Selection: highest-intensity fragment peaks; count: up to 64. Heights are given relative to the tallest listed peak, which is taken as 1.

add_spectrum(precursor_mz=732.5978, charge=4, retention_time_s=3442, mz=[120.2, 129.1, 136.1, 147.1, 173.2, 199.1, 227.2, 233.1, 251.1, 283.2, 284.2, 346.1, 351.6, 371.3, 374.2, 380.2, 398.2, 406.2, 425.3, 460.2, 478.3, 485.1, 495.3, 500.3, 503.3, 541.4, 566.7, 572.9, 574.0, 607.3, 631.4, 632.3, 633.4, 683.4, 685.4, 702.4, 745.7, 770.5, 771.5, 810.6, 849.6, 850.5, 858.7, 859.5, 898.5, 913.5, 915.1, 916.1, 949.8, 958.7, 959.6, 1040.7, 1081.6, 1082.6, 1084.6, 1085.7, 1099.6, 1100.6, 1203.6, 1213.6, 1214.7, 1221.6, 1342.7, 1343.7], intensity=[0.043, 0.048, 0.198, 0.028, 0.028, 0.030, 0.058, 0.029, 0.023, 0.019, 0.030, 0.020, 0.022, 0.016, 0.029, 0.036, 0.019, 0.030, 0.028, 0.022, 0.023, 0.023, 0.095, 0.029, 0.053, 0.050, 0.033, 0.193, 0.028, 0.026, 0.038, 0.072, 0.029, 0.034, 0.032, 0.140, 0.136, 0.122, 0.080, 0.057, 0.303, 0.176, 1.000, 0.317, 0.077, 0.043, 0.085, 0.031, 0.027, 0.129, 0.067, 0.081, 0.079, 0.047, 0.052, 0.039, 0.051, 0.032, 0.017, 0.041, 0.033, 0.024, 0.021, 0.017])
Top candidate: NKQEMAFYSLPEFEEWKSSTPNHK - confident
PTMs: none | Molecular formula: C132H191N33O41S | Calculated mass: 2926.3596 Da | Precursor mass error: +0.9 ppm | Source protein: DNA topoisomerase 2-alpha (TOP2A, P11388) | Protein positions: 583-606 | Observed mass: 2926.362 Da | Stretches of unproven order: N1-Q3, P11-E12, S19-T20
Interpreted peaks:
147.1 y1
284.2 y2
398.2 y3
495.3 y4
683.4 y6
770.5 y7
898.5 y8
1084.6 y9
1213.6 y10
1342.7 y11
745.7 y12(2+)
858.7 y14(2+)
572.9 y14(3+)
915.1 y15(2+)
958.7 y16(2+)
371.3 b3
500.3 b4
631.4 b5
702.4 b6
425.3 b7(2+)
1099.6 b9
129.1 y1-H2O
478.3 y4-NH3
685.4 b6-NH3
1081.6 b9-H2O
913.5 b15-H2O(2+)
120.2 imm F
136.1 imm Y
1085.7 y9 isotope
1100.6 b9 isotope
1343.7 y11 isotope

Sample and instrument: This one is from Homo sapiens. Recorded for this sample: strain: HEK293T; material: cells; extract: GFP-Trap immunoprecipitate, on-bead tryptic digest. The protease used was trypsin. Instrument: Orbitrap Fusion, HCD. The fragment scans are low resolution (about ±0.5 m/z).